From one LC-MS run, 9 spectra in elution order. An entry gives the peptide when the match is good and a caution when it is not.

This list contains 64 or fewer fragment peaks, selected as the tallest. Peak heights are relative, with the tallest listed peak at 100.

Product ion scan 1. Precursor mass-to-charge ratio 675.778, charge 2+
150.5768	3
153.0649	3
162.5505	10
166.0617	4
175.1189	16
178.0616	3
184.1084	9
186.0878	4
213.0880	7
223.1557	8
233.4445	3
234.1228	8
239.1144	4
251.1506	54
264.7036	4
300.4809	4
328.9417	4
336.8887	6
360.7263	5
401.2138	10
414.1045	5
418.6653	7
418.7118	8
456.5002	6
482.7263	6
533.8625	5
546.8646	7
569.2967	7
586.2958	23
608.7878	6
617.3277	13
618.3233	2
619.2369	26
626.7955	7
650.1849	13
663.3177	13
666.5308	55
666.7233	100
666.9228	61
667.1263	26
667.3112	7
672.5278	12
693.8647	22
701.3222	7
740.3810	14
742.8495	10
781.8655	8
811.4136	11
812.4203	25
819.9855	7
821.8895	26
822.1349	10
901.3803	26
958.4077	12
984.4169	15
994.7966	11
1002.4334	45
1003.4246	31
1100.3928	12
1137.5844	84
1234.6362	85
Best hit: LHTS[+79.9663]MDGQPER
Estimated probability: 95%
Mods: phosphorylation on S4
Monoisotopic mass: 1349.5435 Da
Residues whose order the peaks leave open: T3-M5, G7-Q8, P9-E10
Peak annotations: 175.1189 is y1, 223.1557 is a2, 251.1506 is b2, 401.2138 is y3, 586.2958 is y5, 619.2369 is y10++, 626.7955 is prec-H3PO4++, 701.3222 is y6, 901.3803 is y8-H3PO4, 1002.4334 is y9-H3PO4

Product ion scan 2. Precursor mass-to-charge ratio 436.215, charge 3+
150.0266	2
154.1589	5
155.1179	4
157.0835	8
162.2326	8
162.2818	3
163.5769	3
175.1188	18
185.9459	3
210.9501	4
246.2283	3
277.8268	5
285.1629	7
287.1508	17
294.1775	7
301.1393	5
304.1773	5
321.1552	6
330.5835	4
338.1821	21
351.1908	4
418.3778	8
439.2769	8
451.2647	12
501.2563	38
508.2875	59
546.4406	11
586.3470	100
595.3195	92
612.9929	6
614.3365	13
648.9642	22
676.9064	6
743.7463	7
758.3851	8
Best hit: FRQS[+79.9663]ISGIYR
Estimated probability: 99%
Mods: phosphorylation on S4
Monoisotopic mass: 1305.6231 Da
Residues whose order the peaks leave open: F1-R2, Q3-I5
Peak annotations: 175.1188 is y1, 287.1508 is b2-NH3, 304.1773 is b2, 321.1552 is y2-NH3, 338.1821 is y2, 351.1908 is b6-H3PO4++, 451.2647 is y3, 501.2563 is b4-H3PO4, 508.2875 is y4, 595.3195 is y5, 614.3365 is b5-H3PO4

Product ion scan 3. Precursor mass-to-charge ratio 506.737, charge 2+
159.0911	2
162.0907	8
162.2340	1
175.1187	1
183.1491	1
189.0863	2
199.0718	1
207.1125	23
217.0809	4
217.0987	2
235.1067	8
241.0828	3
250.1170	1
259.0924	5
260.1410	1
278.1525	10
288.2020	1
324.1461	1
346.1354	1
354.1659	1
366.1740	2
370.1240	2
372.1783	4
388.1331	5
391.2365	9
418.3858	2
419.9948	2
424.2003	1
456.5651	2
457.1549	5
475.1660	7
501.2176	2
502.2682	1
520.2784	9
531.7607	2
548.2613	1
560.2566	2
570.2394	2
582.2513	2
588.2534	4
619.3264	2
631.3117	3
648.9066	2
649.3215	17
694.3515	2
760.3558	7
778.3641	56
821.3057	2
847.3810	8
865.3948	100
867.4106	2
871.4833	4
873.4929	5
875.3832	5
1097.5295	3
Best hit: FSEEELMK
Estimated probability: 99%
Mods: none
Monoisotopic mass: 1011.4583 Da
Residues whose order the peaks leave open: M7-K8
Peak annotations: 189.0863 is int(SE-CO), 199.0718 is int(SE-H2O), 207.1125 is a2, 217.0809 is int(SE), 217.0987 is b2-H2O, 235.1067 is b2, 241.0828 is int(EE-H2O), 259.0924 is int(EE), 260.1410 is y2-H2O, 278.1525 is y2, 346.1354 is b3-H2O, 354.1659 is int(EEL-H2O), 370.1240 is int(EEE-H2O), 372.1783 is int(EEL), 388.1331 is int(EEE), 391.2365 is y3, 424.2003 is y7-H2O++, 475.1660 is int(SEEE), 501.2176 is int(EEEL), 502.2682 is y4-H2O, 520.2784 is y4, 631.3117 is y5-H2O, 649.3215 is y5, 760.3558 is y6-H2O, 778.3641 is y6, 847.3810 is y7-H2O, 865.3948 is y7

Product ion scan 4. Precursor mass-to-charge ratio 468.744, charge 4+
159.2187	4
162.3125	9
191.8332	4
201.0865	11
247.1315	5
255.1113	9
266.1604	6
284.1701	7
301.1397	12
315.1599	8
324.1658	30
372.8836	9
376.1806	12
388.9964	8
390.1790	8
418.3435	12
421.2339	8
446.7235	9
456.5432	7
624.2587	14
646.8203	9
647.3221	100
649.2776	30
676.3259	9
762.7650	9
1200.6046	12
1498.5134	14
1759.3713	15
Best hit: NPFFHGIIAEVPEHHK
Estimated probability: 60%
Peak annotations: 266.1604 is y2-H2O, 284.1701 is y2, 315.1599 is y5-H2O++, 324.1658 is y5++, 421.2339 is y3, 647.3221 is y5

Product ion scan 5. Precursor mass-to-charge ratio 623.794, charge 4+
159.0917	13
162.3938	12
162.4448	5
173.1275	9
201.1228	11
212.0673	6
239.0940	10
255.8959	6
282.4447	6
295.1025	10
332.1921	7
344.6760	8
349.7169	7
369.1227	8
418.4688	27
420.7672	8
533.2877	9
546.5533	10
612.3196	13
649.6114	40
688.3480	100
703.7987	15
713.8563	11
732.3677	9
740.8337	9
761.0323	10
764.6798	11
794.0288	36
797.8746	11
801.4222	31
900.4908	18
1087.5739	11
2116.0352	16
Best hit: LSSESHHGGS[+79.9663]PIHWVLPAGMNAK
Estimated probability: 55%
Runners-up: LSS[+79.9663]ESHHGGSPIHWVLPAGMNAK (confidence 15%); LSSES[+79.9663]HHGGSPIHWVLPAGMNAK (confidence 15%)
Protein: YTH domain-containing family protein (LOC113084905, A0A6P6NQT5)
Peak annotations for the first candidate: 159.0917 is immonium W, 173.1275 is a2, 201.1228 is b2, 332.1921 is y3, 344.6760 is y7++, 612.3196 is y11++, 688.3480 is y7, 703.7987 is b13++, 764.6798 is y21+++, 801.4222 is y8, 900.4908 is y9

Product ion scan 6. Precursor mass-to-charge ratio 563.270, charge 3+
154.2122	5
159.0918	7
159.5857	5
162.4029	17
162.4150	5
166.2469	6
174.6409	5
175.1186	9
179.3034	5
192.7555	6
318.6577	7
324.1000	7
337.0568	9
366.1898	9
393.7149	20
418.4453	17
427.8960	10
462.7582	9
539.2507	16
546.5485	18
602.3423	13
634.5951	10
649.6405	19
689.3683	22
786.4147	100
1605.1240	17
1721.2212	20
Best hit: ESRPS[+79.9663]PPAPSWLQR
Estimated probability: 75%
Runners-up: ES[+79.9663]RPSPPAPSWLQR (confidence 15%)
Protein: G-patch domain and KOW motifs-containing protein (gpkow, A0A6P6Q092)
Peak annotations for the first candidate: 159.0918 is immonium W, 175.1186 is y1, 318.6577 is b6-H3PO4++, 393.7149 is y6++, 539.2507 is b5-H3PO4, 602.3423 is y4, 689.3683 is y5, 786.4147 is y6

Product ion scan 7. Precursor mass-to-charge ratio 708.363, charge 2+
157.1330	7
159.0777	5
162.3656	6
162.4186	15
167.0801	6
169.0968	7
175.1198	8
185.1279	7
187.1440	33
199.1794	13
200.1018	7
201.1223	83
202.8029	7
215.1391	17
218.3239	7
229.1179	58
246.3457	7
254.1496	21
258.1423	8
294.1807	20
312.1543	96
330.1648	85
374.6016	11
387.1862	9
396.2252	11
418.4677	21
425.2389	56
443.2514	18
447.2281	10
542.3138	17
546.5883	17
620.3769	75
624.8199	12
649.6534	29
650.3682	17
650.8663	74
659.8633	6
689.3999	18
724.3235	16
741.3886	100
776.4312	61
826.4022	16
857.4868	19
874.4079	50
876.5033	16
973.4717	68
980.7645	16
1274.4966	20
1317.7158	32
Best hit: DLTIVSS[+79.9663]PTKFK
Estimated probability: 98%
Mods: phosphorylation on S7
Monoisotopic mass: 1414.7109 Da
Protein: Protein AHNAK2 (LOC113057207, A0A6P6L6M2)
Residues whose order the peaks leave open: D1-L2, S6-S7, P8-K10, F11-K12
Peak annotations: 187.1440 is int(LT-CO), 201.1223 is a2, 215.1391 is int(LT), 229.1179 is b2, 294.1807 is y2, 312.1543 is b3-H2O, 330.1648 is b3, 425.2389 is b4-H2O, 443.2514 is b4, 542.3138 is b5, 620.3769 is y5, 689.3999 is y6-H3PO4, 776.4312 is y7-H3PO4, 874.4079 is y7, 973.4717 is y8

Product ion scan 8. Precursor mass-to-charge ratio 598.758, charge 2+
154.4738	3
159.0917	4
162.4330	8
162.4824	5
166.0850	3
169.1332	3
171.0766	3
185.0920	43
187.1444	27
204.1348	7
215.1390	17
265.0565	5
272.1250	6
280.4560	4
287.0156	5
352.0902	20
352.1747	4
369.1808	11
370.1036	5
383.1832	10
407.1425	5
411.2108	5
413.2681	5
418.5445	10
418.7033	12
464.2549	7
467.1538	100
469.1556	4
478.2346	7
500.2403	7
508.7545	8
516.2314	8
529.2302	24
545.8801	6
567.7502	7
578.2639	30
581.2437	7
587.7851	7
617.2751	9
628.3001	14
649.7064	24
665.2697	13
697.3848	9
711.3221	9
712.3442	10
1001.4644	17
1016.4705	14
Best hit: TLSEGEIPSS[+79.9663]P
Estimated probability: 95%
Mods: phosphorylation on S10
Monoisotopic mass: 1195.5010 Da
Residues whose order the peaks leave open: T1-L2, S3-E6, S9-P11
Peak annotations: 185.0920 is y2-H3PO4, 187.1444 is a2, 215.1390 is b2, 265.0565 is y2-H2O, 272.1250 is y3-H3PO4, 352.0902 is y3-H2O, 369.1808 is y4-H3PO4, 370.1036 is y3, 467.1538 is y4, 617.2751 is b6, 712.3442 is b7-H2O

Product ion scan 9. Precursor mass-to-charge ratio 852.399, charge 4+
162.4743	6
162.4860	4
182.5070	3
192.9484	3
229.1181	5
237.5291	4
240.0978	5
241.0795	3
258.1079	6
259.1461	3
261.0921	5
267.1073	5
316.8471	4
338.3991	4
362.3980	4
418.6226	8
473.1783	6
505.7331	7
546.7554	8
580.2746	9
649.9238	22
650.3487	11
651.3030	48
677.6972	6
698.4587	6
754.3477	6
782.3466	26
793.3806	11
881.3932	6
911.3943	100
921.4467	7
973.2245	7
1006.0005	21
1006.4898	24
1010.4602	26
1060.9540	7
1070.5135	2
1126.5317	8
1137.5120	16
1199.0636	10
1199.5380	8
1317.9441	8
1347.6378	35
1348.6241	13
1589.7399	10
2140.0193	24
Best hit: HELAEAMEVEQEGLVEHQPLEQDDLNFEK
Estimated probability: 90%
Mods: none
Monoisotopic mass: 3405.5671 Da
Residues whose order the peaks leave open: H1-E2, L3-E5, E10-Q11, G13-Q18, P19-L20, E21-D23, L25-K29
Peak annotations: 229.1181 is int(EV), 240.0978 is int(EQ-H2O), 258.1079 is int(EQ), 261.0921 is int(ME), 267.1073 is b2, 505.7331 is b9++, 580.2746 is b5, 650.3487 is y5, 651.3030 is b6, 782.3466 is b7, 881.3932 is b23+++, 911.3943 is b8, 1006.0005 is y17++, 1010.4602 is b9, 1070.5135 is y18++, 1126.5317 is b20-H2O++, 1137.5120 is y9, 1199.0636 is y20++, 1347.6378 is y11, 2140.0193 is y18

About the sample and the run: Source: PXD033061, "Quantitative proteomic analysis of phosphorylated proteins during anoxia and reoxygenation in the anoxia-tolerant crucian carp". Sampled organism(s): Carassius carassius. Sample conditions: material: brain; extract: phosphopeptides (TiO2 enrichment). Peptides were produced with trypsin as the protease. Data were collected on Q Exactive.